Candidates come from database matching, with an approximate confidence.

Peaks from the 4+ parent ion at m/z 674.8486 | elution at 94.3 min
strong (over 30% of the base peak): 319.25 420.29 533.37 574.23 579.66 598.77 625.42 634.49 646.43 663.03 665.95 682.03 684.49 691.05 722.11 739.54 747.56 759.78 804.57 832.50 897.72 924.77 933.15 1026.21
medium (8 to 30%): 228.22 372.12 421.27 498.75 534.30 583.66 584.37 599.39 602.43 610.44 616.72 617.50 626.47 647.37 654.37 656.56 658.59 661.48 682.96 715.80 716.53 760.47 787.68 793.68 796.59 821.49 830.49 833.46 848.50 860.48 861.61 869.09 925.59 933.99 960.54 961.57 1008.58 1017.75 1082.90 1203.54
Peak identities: y4 at 420.29; y5 at 533.37; b14++ at 747.56; y6 at 646.43; b17++ at 933.15; b13++ at 691.05; y7 at 832.50; b19+++ at 722.11; b13-H2O++ at 682.03; b12-H2O++ at 625.42; b16+++ at 579.66; b20+++ at 759.78; b15++ at 804.57; b12++ at 634.49; b18++ at 1026.21; b18+++ at 684.49; y3 at 319.25; y8 at 960.54; b19++ at 1082.90; y10++ at 602.43; y7 isotope at 833.46; b16++ at 869.09; y6 isotope at 647.37; b21+++ at 793.68; y5 isotope at 534.30; y8 isotope at 961.57; y10 at 1203.54; y4 isotope at 421.27
Peptide candidates:
  M[Oxidation]VSHHN[Deamidated]LTTGATLINEQWLLTTAK (uncertain, 60%)
Precursor neutral mass: 2695.365 Da

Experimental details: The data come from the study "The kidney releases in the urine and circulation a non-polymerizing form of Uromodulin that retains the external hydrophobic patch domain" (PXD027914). This sample is of Homo sapiens origin. Recorded for this sample: method: Orbitrap Fusion Lumos, trypsin digest, CID. Proteolysis was carried out with trypsin. The fragmentation method was CID. Low-resolution MS/MS; allow 0.5 m/z on fragment masses.